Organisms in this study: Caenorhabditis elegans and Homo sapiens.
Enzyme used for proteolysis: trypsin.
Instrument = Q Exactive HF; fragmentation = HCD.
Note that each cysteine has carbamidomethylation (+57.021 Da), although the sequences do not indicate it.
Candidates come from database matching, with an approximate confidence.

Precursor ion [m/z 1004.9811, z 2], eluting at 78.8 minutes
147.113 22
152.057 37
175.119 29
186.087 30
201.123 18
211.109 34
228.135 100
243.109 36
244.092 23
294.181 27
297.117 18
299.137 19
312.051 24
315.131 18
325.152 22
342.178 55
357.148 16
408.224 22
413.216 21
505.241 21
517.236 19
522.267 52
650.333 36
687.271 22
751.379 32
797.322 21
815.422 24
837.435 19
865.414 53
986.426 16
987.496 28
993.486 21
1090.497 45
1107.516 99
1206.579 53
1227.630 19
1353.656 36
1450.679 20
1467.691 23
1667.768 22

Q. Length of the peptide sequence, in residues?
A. 17 residues long.

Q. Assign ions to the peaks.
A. y1 at 147.113, NA internal at 186.087, b2-NH3 at 211.109, b2 at 228.135, QN internal at 243.109, EN internal at 244.092, y2 at 294.181, NAE internal at 315.131, b3-NH3 at 325.152, b3 at 342.178, y3 at 408.224, b4 at 413.216, y4-NH3 at 505.241, y4 at 522.267, y5 at 650.333, y6 at 751.379, y7 at 865.414, y8 at 993.486, y9-NH3 at 1090.497, y9 at 1107.516, y10 at 1206.579, y11 at 1353.656, y12-NH3 at 1450.679, y12 at 1467.691, y14 at 1667.768

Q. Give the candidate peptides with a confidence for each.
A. VQNAENFVNQNTQNNFK (confidence 99%)

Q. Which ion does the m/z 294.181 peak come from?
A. The peak at m/z 294.181 comes from y2, that is, the last 2 residues (FK), charge 1+.

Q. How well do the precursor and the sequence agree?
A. Calc. m/z 1004.9772, error +3.9 ppm.

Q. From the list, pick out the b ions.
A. b2, b3 and b4.